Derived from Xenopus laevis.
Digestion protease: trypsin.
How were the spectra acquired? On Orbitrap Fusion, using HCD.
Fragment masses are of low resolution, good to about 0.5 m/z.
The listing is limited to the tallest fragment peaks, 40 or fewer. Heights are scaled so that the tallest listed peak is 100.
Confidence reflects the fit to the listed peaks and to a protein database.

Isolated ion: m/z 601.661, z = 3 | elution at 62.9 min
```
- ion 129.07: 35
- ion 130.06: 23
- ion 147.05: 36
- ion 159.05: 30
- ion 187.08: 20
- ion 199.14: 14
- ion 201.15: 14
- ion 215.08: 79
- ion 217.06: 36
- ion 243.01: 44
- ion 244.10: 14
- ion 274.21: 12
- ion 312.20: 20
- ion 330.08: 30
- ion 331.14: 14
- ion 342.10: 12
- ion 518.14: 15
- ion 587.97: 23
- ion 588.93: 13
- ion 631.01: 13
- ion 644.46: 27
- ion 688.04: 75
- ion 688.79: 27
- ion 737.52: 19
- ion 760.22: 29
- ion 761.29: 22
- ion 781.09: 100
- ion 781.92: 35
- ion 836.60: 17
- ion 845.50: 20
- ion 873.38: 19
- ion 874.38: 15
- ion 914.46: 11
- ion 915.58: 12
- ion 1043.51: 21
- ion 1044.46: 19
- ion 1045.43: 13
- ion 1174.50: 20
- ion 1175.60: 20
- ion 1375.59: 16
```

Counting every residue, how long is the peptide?
Its length is 16 residues.

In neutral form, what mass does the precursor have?
1801.961 Da, found by subtracting 1.00728 from the m/z and multiplying the difference by 3.

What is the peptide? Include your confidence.
#1 LESVSLMEQLRGEALK, 99%

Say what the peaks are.
781.09: y14^2+ | 215.08: a2 | 688.04: y12^2+ | 243.01: b2 | 147.05: y1 | 129.07: y1-18 | 330.08: b3 | 760.22: b7 | 644.46: y11^2+ | 587.97: y10^2+ | 1043.51: y9 | 845.50: y15^2+ | 1174.50: y10 | 737.52: y13^2+ | 836.60: y15-18^2+ | 331.14: y3 | 914.46: y8

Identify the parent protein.
Glutamine--tRNA ligase (XELAEV_18025932mg, A0A974HMJ7), residues 212 to 227 (shared; other genes: 3).

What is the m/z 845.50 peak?
Identity of m/z 845.50: y15^2+ - the last 15 residues (ESVSLMEQLRGEALK), charge 2+.

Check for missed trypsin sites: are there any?
Yes, 1; the enzyme did not cut after R11.